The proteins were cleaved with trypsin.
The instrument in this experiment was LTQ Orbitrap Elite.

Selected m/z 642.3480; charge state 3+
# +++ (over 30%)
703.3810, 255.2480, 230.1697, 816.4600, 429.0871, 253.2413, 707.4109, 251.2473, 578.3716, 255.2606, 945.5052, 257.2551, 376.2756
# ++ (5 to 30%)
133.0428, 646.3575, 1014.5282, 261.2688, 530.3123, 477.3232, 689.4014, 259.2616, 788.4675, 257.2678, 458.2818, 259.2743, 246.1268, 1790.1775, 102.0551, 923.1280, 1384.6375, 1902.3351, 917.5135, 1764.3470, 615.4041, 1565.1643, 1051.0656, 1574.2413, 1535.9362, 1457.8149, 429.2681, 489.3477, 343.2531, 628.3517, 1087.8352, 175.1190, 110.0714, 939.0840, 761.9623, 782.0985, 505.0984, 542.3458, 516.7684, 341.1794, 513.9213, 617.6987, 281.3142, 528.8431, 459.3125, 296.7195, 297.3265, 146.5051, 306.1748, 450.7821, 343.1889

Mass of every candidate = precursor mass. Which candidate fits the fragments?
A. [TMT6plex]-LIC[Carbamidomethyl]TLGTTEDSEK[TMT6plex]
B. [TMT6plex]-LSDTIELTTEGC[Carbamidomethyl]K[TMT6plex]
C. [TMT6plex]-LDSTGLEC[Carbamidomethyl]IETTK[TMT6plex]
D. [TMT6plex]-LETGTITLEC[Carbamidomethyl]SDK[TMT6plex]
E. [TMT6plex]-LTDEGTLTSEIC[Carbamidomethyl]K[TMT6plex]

[TMT6plex]-LDSTGLEC[Carbamidomethyl]IETTK[TMT6plex], option C. b and y ions matched in the spectrum: 2 for A, 3 for B, 10 for C, 2 for D and 2 for E.

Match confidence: 0.99
What each peak is: 102.06 -> imm E, 133.04 -> imm C(cam), 230.17 -> whole tag, 343.25 -> b1, 376.28 -> y1, 458.28 -> b2, 459.31 -> y2-H2O, 477.32 -> y2, 578.37 -> y3, 628.35 -> b4-H2O, 646.36 -> b4, 689.40 -> y4-H2O, 703.38 -> b5, 707.41 -> y4, 788.47 -> a6, 816.46 -> b6, 917.51 -> a7, 945.51 -> b7